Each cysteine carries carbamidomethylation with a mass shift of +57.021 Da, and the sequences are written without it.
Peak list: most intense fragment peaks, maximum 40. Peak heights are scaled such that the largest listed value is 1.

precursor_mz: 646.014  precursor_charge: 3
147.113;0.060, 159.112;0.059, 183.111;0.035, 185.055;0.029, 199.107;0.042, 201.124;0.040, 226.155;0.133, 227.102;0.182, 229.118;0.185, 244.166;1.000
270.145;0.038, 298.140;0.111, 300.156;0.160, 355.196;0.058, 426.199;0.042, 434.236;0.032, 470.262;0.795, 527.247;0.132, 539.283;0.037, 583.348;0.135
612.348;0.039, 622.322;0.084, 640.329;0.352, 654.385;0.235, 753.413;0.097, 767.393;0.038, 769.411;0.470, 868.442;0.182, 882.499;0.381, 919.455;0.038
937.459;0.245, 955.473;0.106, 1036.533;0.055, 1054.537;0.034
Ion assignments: y1 at 147.113; y2 at 244.166; y4 at 470.262; y5 at 583.348; y6 at 654.385; y7 at 769.411; y8 at 882.499; b2 at 199.107; b3 at 270.145; b5 at 527.247; b6 at 640.329; b7 at 753.413; b8 at 868.442; b9 at 955.473; b10 at 1054.537; y2-H2O at 226.155; y3-H2O at 355.196; b6-H2O at 622.322; b9-H2O at 937.459; b10-H2O at 1036.533; LD-CO internal at 201.124; PE internal at 227.102; LD internal at 229.118; PAE internal at 298.140; LDA internal at 300.156; PAEQ internal at 426.199; PAEQL internal at 539.283
Candidate peptides: {"TPAEQLLDSVLDALPEPK": "confident"}
Mods: none | Formula: C86H142N20O30 | Share of listed intensity explained: 95% | Backbone bonds with an ion: 14 of 17

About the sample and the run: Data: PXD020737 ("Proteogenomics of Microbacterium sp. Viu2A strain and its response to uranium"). The sample originates from Microbacterium sp. Recorded for this sample: strain: Viu2A. Enzymatic digestion was performed using trypsin. Measurements were performed with Q Exactive HF as the instrument.